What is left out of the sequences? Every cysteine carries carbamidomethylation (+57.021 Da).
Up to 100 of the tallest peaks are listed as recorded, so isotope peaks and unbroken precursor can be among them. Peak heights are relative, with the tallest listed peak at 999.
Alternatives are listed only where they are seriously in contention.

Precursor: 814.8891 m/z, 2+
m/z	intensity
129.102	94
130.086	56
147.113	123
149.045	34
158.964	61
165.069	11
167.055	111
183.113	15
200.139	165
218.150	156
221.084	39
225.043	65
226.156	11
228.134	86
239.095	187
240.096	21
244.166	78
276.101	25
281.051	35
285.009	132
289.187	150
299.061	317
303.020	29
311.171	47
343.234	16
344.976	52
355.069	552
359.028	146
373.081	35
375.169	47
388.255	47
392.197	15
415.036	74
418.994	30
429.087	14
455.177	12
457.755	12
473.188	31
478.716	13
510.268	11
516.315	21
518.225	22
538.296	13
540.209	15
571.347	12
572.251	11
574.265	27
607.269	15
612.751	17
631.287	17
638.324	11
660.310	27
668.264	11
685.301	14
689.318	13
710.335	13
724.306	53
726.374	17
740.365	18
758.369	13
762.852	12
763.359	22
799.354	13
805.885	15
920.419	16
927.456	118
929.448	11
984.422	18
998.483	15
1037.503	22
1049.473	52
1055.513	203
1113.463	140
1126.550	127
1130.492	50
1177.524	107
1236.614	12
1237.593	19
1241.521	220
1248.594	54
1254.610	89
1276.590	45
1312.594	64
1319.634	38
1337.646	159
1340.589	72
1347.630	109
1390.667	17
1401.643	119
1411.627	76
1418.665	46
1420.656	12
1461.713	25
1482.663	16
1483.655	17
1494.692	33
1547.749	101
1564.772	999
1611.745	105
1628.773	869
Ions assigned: {"1628.77": "parent", "1241.52": "b11", "1055.51": "y10", "200.14": "a2", "1337.65": "y13-CH4SO", "218.15": "y2", "289.19": "y3", "1113.46": "b10", "1126.55": "y11", "147.11": "y1", "1401.64": "y13", "927.46": "y8", "1347.63": "b13-CH4SO", "1177.52": "b11-CH4SO", "129.10": "y1-H2O", "1254.61": "y12", "228.13": "b2", "1411.63": "b13", "1340.59": "b12", "1312.59": "a12", "130.09": "y1-NH3", "388.26": "y4", "375.17": "b3", "311.17": "b3-CH4SO", "1418.67": "b14-CH4SO", "1276.59": "b12-CH4SO", "574.27": "b5", "1037.50": "y10-H2O", "516.32": "y5", "1237.59": "y12-NH3", "1483.66": "b14 isotope", "631.29": "b6", "1482.66": "b14", "805.89": "parent-H2O++", "540.21": "internal PYE(+21.98)Q", "998.48": "y9", "685.30": "b7-NH3", "510.27": "b5-CH4SO", "638.32": "b7-CH4SO"}
Putative peptide: NLM(+15.99)QAGAPYEQVAAK + a sodium ion in place of a proton (+21.982 Da) (site open)
Conf.: 90%
Source protein: Putative iron/lead transporter (NVIE_013460, A0A060HJ83)
Precursor neutral mass: 1627.764 Da

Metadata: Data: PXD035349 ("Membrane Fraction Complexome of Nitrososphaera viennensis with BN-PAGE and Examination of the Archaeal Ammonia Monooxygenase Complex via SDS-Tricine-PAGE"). This one is from Nitrososphaera viennensis EN76. Experimental condition: strain: EN76; material: membrane fraction; medium: freshwater medium with ammonium chloride and pyruvate; setting: continuous bioreactor culture; extract: n-dodecyl-beta-D-maltoside solubilised membrane proteins, gel bands. The digest was prepared with trypsin. Acquisition instrument: Q Exactive HF. Fragment m/z values are singly charged equivalents where a charge could be assigned, and as recorded otherwise.